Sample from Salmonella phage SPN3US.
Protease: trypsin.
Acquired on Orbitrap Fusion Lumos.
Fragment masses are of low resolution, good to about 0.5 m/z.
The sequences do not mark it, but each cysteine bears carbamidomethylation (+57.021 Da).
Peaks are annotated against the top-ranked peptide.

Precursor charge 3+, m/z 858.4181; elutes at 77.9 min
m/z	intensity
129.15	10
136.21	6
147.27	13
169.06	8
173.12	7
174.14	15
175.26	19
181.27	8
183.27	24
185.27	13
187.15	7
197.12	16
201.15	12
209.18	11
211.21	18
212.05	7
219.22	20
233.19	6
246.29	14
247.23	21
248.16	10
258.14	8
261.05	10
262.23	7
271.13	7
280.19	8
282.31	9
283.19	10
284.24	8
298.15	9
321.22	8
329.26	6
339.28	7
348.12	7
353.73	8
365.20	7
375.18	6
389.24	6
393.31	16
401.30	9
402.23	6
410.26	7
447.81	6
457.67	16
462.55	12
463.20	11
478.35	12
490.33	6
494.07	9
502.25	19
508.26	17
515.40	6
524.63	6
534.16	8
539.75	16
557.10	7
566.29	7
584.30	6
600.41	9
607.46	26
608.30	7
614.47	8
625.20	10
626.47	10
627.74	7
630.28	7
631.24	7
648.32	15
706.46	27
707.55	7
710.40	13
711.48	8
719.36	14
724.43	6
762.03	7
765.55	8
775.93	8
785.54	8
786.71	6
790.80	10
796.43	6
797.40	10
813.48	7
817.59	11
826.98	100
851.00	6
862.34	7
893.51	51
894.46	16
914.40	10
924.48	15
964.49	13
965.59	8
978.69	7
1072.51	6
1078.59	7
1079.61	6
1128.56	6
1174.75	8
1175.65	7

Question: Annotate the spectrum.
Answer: 147.27 = y1+ | 246.29 = y2+ | 796.43 = y7+ | 893.51 = y8+ | 964.49 = y9+ | 1174.75 = y11+ | 209.18 = b2+ | 280.19 = b3+ | 393.31 = b4+ | 197.12 = b4++ | 508.26 = b5+ | 607.46 = b6+ | 706.46 = b7+ | 353.73 = b7++ | 924.48 = b8+ | 129.15 = y1-H2O+ | 490.33 = b5-H2O+ | 136.21 = Imm-Y | 608.30 = b6+ iso1 | 707.55 = b7+ iso1 | 894.46 = y8+ iso1 | 965.59 = y9+ iso1 | 1175.65 = y11+ iso1

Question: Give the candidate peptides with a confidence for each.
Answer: HAAIDVVW(diox)M(ox)AEQPLAPGQSYDVK
Certainty: fairly high

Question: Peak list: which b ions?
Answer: b2, b3, b4, b5, b6, b7 and b8.